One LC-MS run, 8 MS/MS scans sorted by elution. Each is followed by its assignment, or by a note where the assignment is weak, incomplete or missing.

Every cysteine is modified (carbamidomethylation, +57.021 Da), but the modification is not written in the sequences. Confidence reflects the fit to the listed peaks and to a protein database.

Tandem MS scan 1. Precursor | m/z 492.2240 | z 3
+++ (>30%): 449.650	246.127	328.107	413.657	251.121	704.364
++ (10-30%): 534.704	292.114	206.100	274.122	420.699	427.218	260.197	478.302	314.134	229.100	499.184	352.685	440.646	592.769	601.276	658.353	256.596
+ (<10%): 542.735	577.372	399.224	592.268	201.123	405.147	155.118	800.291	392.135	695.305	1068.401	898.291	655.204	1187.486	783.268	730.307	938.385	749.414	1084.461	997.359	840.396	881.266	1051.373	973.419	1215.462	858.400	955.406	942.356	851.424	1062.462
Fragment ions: y2 +IK = 260.197 | y4 +AF = 478.302 | y5 +V = 577.372 | y7 +GD = 749.414 | y9 +D[+37.9469]A = 973.419 | y11²⁺ +VE = 601.276 | b2 +CL = 274.122 | b5 +VED[+37.9469] = 655.204 | b7 +AG = 783.268 | b8 +D = 898.291 | b9 +V = 997.359 | b10 +A = 1068.401 | b11 +F = 1215.462 | y9-H2O = 955.406 | y10-H2O = 1084.461 | y10-H2O²⁺ = 542.735 | y11-H2O²⁺ = 592.268 | y11-NH3²⁺ = 592.769 | a2 = 246.127
Interpretation: CLVEDAGDVAFIK with a calcium ion in place of two protons (+37.947 Da) (unlocalised) (prob. 90%)
Precursor neutral mass: 1473.650 Da

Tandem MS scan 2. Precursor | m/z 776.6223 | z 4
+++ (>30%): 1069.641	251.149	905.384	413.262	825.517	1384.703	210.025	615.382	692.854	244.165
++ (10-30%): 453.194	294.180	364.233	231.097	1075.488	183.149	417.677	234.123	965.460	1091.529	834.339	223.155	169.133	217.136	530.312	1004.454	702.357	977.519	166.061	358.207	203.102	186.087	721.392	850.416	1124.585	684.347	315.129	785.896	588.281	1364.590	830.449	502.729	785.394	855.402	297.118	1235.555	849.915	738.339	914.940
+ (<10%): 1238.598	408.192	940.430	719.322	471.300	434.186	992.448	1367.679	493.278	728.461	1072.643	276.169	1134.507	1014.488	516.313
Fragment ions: y2 +FK = 294.180 | y4 +HV = 530.312 | y6 +GD = 702.357 | y7 +K = 830.449 | y8 +F = 977.519 | y9 +F = 1124.585 | y11 +PY = 1384.703 | y11²⁺ = 692.854 | y13²⁺ +GQ = 785.394 | y14²⁺ +E = 849.915 | y17²⁺ +VTE = 1014.488 | b5 = 588.281 | b6 +M = 719.322 | b7 +D = 834.339 | b7²⁺ = 417.677 | b8 +A = 905.384 | b8²⁺ = 453.194 | b9 +V = 1004.454 | b9²⁺ = 502.729 | b10 +A = 1075.488 | y2-H2O = 276.169 | y6-H2O = 684.347 | y11-NH3 = 1367.679 | internal EGQ-H2O = 297.118 | internal EGQ = 315.129 | internal PYF = 408.192 | y13²⁺ isotope = 785.896 | y14²⁺ isotope = 850.416
Interpretation: CKGLEMDAVAVTEEGQPYFFKGDHVFK isolated at M+1 (prob. 85%)
Formula: C140H208N34O42S2; Intensity explained: 39%; Precursor neutral mass: 3102.460 Da (M+1 peak); Order not shown by the fragments: C1-E5, V11-E13, G15-Q16, P17-Y18, G22-D23, H24-V25, F26-K27

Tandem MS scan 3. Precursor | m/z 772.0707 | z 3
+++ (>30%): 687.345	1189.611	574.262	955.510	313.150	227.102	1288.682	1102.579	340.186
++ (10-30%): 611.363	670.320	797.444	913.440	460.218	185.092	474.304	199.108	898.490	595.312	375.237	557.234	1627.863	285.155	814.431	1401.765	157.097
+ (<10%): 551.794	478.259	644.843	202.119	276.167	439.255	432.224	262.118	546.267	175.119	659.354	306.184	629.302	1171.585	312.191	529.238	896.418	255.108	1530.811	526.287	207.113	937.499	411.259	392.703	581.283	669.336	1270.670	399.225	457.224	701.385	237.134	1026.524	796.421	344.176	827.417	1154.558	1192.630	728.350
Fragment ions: none
Interpretation: no confident match
Precursor neutral mass: 2313.190 Da

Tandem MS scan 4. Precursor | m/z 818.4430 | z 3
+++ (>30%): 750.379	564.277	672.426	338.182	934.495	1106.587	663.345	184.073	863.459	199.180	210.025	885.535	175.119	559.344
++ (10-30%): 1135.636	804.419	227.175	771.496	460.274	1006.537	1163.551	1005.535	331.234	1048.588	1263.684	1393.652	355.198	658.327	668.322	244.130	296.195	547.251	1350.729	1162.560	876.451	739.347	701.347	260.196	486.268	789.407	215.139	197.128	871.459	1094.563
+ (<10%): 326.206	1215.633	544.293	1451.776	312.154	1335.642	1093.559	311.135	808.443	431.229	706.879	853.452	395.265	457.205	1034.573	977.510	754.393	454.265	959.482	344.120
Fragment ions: y2 +LK = 260.196 | y3 +A = 331.234 | y4 +E = 460.274 | y5 +V = 559.344 | y6 +I = 672.426 | y7 +V = 771.496 | y8 +N = 885.535 | y9 +Y = 1048.588 | y10 +S = 1135.636 | y12 +GA = 1263.684 | y13 +S = 1350.729 | y14 +T = 1451.776 | b8-H2O = 701.347 | b10-H2O = 871.459
Interpretation: GTSTSATLIGLTSGASYNVIVEALK (prob. 99%)
Formula: C107H181N27O38; Intensity explained: 23%; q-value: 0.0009; Precursor neutral mass: 2452.307 Da; Peptide ends: one end was not made by the enzyme; Order not shown by the fragments: G1-L11, G14-A15, L24-K25

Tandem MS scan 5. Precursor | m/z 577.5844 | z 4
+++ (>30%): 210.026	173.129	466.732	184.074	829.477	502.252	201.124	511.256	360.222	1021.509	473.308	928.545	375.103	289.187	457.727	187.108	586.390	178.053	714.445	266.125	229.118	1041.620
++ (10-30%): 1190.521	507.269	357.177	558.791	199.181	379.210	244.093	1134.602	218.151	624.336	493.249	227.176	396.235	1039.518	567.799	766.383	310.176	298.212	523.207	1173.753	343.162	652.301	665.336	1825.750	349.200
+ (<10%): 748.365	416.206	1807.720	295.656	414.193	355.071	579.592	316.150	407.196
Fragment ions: y2 +AK = 218.151 | y3 +A = 289.187 | y4 +A = 360.222 | y5 +I = 473.308 | y6 +I = 586.390 | y7 +Q = 714.445 | y8 +D = 829.477 | y9 +V = 928.545 | y10 +I = 1041.620 | b2 +HQ = 266.125 | b3 +L = 379.210 | b4 +Q = 507.269 | b6 +TG = 665.336 | b7 +T = 766.383 | b10 +TTA = 1039.518 | y2-NH3 = 201.124 | b5-H2O²⁺ = 295.656 | b7-H2O = 748.365 | b10-H2O = 1021.509 | b10-H2O²⁺ = 511.256 | b11-H2O = 1134.602 | b11-H2O²⁺ = 567.799 | b12-H2O²⁺ = 624.336 | internal IL-CO = 199.181 | internal IL = 227.176 | internal DQ = 244.093 | internal AIL = 298.212 | internal VDQ = 343.162 | internal DQI = 357.177
Interpretation: HQLQTGTTTAILIVDQIIAAAK isolated at M+1 (prob. 99%)
Formula: C102H176N28O32; Intensity explained: 52%; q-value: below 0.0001; Precursor neutral mass: 2306.308 Da (M+1 peak); Order not shown by the fragments: H1-Q2, T5-G6, T8-A10, A21-K22

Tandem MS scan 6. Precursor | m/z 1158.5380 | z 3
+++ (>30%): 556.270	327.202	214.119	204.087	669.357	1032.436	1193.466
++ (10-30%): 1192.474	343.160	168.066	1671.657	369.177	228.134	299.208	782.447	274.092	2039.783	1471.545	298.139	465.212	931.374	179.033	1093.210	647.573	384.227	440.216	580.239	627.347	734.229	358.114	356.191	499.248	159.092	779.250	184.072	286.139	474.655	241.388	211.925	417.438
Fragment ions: y4 = 465.212 | y5 +D = 580.239 | y8 +SYT = 931.374 | y9 +T = 1032.436 | y10 +C = 1192.474 | b2 +[+43.0058]-GL = 214.119 | b3 +I = 327.202 | b4 +G = 384.227 | b5 +D = 499.248 | b6 +G = 556.270 | b7 +L = 669.357 | b8 +I = 782.447 | a3 = 299.208 | internal QV = 228.134 | internal IGD = 286.139 | internal PAE = 298.139 | internal IGDG = 343.160 | internal QVQ = 356.191 | internal APAE = 369.177 | internal PAEAA = 440.216
Interpretation: [+43.0058]-GLIGDGLIQVQVQAPAEAAEDYCTSYTDCSAK (prob. 40%)
Precursor neutral mass: 3472.592 Da

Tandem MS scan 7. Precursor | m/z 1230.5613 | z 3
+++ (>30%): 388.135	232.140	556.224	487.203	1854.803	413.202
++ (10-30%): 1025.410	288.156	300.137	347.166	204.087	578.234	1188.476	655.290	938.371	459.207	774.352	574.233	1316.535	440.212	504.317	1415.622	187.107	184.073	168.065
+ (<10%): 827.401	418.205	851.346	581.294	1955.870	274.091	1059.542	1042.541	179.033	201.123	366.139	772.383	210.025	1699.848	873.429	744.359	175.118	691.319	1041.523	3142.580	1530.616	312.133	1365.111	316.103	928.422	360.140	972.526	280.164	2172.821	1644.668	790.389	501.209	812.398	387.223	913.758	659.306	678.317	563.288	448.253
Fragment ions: y1 +R = 175.118 | y2 +G = 232.140 | y3 +N[+0.9840] = 347.166 | y4 +A = 418.205 | y5 +C = 578.234 | y6 +L = 691.319 | y7 +C = 851.346 | y8 +S = 938.371 | y9 +S = 1025.410 | internal SVT = 288.156 | internal VSVT = 387.223
Interpretation: CIMVSVTP[+15.9949]ALSSDYTLTPVRDVQDSSCLCAN[+0.9840]GR (prob. 40%) or CIMVSVTPALSSDYTLTP[+15.9949]VRDVQDSSCLCAN[+0.9840]GR (prob. 40%) or CIM[+15.9949]VSVTPALSSDYTLTPVRDVQDSSCLCAN[+0.9840]GR (prob. 10%)
Precursor neutral mass: 3688.662 Da

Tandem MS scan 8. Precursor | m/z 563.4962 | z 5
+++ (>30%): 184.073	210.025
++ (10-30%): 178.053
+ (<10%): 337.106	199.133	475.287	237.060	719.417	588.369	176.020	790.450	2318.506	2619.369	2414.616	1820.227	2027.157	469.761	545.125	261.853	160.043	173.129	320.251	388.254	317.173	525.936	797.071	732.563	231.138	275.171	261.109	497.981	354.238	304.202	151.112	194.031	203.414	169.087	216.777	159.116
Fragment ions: y3 +GAK = 275.171 | y4 +L = 388.254 | y5 +S = 475.287 | y6 +L = 588.369 | y7 +M = 719.417 | y8 +A = 790.450
Interpretation: ANTENMNIFFSPLGIATSLAMLSLGAK isolated at M+2 (prob. 55%)
Precursor neutral mass: 2812.445 Da (M+2 peak)

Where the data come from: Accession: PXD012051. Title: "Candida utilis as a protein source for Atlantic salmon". Organism of origin: Salmo salar. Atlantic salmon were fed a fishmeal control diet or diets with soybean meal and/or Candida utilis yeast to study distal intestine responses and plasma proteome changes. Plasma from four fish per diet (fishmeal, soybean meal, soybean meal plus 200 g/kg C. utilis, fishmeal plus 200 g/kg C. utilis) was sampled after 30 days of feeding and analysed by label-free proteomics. The sample: material: blood plasma. The digest was prepared with trypsin. Tandem mass spectra were obtained on Q Exactive.